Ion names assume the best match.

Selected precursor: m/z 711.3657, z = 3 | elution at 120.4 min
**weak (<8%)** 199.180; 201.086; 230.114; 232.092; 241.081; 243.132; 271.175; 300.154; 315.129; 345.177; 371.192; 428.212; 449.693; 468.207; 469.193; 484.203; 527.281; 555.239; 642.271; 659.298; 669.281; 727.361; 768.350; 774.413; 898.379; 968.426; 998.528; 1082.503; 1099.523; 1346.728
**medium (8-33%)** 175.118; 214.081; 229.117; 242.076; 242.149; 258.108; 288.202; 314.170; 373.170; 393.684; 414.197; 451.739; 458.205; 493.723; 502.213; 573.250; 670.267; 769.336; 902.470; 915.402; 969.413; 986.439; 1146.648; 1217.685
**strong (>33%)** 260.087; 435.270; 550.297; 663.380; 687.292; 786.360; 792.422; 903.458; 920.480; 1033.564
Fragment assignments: y(1) +R at 175.12 | y(2) +L at 288.20 | y(3) +F at 435.27 | y(4) +D at 550.30 | y(5) +I at 663.38 | y(6) +E at 792.42 | y(7) +Q at 920.48 | y(8) +I at 1033.56 | y(9) +L at 1146.65 | y(10) +A at 1217.69 | y(11) +E at 1346.73 | b(2) +SD(cam) at 260.09 | b(3) +L at 373.17 | b(4) +E at 502.21 | b(5) +A at 573.25 | b(6) +N at 687.29 | b(7) +V at 786.36 | b(8) +E at 915.40 | b(9) +A at 986.44 | b(10) +L at 1099.52 | y(2)-NH3 at 271.18 | y(6)-H2O at 774.41 | y(7)-H2O at 902.47 | y(7)-NH3 at 903.46 | y(7)-H2O^2+ at 451.74 | b(2)-H2O at 242.08 | b(4)-H2O at 484.20 | b(5)-H2O at 555.24 | b(6)-H2O at 669.28 | b(6)-NH3 at 670.27 | b(7)-H2O at 768.35 | b(7)-NH3 at 769.34 | b(8)-NH3 at 898.38 | b(9)-H2O at 968.43 | b(9)-NH3 at 969.41 | b(10)-NH3 at 1082.50 | a(2) at 232.09 | a(3) at 345.18 | a(6) at 659.30 | internal EA at 201.09 | internal VE at 229.12 | internal QE-CO at 230.11 | internal IQ at 242.15 | internal LE at 243.13 | internal QE at 258.11 | internal VEA at 300.15 | internal LEA at 314.17 | internal EAN at 315.13 | internal IQE at 371.19 | internal EANV at 414.20 | internal LEAN at 428.21
Putative peptide: SD(cam)LEANVEALIQEIDFLR
Probability: 55%
Other contenders: (cam)-SDLEANVEALIQEIDFLR (prob. 15%)

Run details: This sample is of Homo sapiens origin. Digestion protease: trypsin. The spectra come from Q Exactive, and fragmentation was by HCD.